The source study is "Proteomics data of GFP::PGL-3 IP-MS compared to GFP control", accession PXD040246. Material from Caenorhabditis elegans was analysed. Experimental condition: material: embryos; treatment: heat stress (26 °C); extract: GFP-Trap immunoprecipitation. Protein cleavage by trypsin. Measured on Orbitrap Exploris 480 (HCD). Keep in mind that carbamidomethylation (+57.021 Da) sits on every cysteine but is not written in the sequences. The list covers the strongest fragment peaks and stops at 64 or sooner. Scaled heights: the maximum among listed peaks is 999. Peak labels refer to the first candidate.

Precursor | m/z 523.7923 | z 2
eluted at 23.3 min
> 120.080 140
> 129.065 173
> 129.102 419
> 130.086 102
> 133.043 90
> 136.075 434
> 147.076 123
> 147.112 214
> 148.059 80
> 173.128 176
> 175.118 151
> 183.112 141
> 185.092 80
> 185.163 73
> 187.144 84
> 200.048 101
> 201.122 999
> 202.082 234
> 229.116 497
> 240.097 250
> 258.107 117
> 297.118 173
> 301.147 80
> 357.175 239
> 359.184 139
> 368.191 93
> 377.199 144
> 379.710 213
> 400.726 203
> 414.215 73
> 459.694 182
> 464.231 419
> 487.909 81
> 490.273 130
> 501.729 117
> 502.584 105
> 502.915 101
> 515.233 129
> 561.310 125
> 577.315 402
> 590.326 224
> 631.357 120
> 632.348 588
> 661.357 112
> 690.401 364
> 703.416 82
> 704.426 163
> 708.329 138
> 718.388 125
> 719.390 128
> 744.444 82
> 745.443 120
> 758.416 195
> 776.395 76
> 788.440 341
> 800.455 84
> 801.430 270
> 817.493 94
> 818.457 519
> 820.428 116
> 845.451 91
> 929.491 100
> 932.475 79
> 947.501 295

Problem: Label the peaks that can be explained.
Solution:
mz,ion
147.112,y1 +K
377.199,y3 +TE
464.231,y4 +S
577.315,y5 +L
690.401,y6 +L
818.457,y7 +Q
947.501,y8 +E
229.116,b2 +VE
357.175,b3 +Q
129.102,y1-H2O
130.086,y1-NH3
800.455,y7-H2O
801.430,y7-NH3
400.726,y7-H2O++
929.491,y8-H2O
201.122,a2

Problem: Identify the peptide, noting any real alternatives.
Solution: VEQLLSTEK
Reliability: 99%

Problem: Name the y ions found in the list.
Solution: y1, y3, y4, y5, y6, y7 and y8.